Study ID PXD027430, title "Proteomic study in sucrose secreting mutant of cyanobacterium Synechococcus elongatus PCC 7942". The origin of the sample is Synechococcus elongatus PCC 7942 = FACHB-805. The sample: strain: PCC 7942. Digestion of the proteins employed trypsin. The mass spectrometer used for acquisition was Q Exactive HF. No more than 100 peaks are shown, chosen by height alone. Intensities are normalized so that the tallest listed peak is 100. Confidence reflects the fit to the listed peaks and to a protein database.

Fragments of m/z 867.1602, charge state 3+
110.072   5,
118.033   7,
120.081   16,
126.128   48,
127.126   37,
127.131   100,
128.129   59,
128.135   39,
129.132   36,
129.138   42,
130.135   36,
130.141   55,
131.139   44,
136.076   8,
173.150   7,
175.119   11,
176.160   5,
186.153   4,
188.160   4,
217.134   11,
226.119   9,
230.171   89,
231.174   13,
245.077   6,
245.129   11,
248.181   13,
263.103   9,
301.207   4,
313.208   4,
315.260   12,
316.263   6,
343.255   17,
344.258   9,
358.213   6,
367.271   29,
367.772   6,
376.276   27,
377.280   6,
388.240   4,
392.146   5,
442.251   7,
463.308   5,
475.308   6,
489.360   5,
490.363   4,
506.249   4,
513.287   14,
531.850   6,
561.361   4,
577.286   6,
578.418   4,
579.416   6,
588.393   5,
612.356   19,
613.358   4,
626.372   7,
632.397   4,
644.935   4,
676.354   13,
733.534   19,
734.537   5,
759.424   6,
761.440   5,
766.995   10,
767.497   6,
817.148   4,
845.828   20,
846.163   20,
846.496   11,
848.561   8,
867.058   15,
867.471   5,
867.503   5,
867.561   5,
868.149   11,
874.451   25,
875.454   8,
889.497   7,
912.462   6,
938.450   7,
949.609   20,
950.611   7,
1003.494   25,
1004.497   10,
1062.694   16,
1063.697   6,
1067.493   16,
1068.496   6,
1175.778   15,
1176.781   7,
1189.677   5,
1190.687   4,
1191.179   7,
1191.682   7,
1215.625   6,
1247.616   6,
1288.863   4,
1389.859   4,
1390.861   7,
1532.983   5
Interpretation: [+229.1629]-M[+15.9949]EAVFDEPFILITDK[+229.1629]K[+229.1629] (0.99)
Modifications: a TMT 6/10/11-plex tag on the N-terminus, oxidation on M1, a TMT 6/10/11-plex tag on K15 and a TMT 6/10/11-plex tag on K16
Molecular formula: C112[13C]12H198N21[15N]3O33S
Calculated monoisotopic mass: 2598.4587 Da
Precursor error: +0.0 ppm
Bond coverage: 12 of 15
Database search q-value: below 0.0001
Residues the ladder does not order: M1-E2, F5-D6, P8-F9
Fragment matches:
127.131,reporter ion
230.171,cleaved tag
128.129,reporter ion
130.141,reporter ion
126.128,reporter ion
131.139,reporter ion
129.138,reporter ion
128.135,reporter ion
127.126,reporter ion
129.132,reporter ion
130.135,reporter ion
367.271,y2(2+)
376.276,y1
874.451,b6-CH4SO
1003.494,b7-CH4SO
949.609,y4
846.163,precursor-CH4SO(3+) 13C
845.828,precursor-CH4SO(3+)
612.356,b4-CH4SO
733.534,y2
1067.493,b7
120.081,F immonium
1062.694,y5
1175.778,y6
513.287,b3-CH4SO
676.354,b4
231.174,cleaved tag 13C
846.496,precursor-CH4SO(3+) 13C2
1004.497,b7-CH4SO 13C
766.995,y9(2+)
875.454,b6-CH4SO 13C
848.561,y3
442.251,b2-CH4SO
938.450,b6
950.611,y4 13C
1176.781,y6 13C
759.424,b5-CH4SO
767.497,y9(2+) 13C
577.286,b3
1063.697,y5 13C
1247.616,b9-CH4SO
1068.496,b7 13C
377.280,y1 13C
531.850,y5(2+)
358.213,PFI internal
475.308,y4(2+)
367.772,y2(2+) 13C
588.393,y6(2+)
1532.983,y9
734.537,y2 13C
392.146,FDE internal
613.358,b4-CH4SO 13C
644.935,y7(2+)
1288.863,y7
506.249,b2